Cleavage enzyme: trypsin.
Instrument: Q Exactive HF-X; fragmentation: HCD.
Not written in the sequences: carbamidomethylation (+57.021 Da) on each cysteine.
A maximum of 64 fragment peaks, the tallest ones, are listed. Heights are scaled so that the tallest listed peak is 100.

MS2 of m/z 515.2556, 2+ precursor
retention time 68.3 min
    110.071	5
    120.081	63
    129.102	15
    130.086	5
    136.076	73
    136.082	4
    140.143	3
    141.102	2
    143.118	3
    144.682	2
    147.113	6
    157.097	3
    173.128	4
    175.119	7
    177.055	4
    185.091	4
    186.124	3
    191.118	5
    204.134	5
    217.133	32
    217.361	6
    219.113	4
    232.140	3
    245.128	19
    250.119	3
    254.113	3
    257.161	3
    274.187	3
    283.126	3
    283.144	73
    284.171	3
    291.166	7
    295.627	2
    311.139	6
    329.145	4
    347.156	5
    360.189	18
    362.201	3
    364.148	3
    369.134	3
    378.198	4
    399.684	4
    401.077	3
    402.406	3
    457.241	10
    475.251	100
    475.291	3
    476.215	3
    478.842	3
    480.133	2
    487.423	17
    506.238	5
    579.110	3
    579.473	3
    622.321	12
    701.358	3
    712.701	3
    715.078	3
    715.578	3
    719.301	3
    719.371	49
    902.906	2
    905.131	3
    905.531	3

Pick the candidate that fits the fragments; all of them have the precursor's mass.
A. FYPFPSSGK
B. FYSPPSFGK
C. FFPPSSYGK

Answer: A, FYPFPSSGK.

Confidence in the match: 0.99
Fragment matches: 475.251 is y5, 283.144 is a2, 136.076 is imm Y, 120.081 is imm F, 719.371 is y7, 217.133 is internal PF-CO, 245.128 is internal PF, 360.189 is y7^2, 129.102 is y1-H2O, 622.321 is y6, 457.241 is y5-H2O, 291.166 is y3, 311.139 is b2, 147.113 is y1, 204.134 is y2, 130.086 is y1-NH3, 378.198 is y4, 185.091 is internal PS, 329.145 is internal PSSG, 701.358 is y7-H2O, 186.124 is y2-H2O, 157.097 is internal PS-CO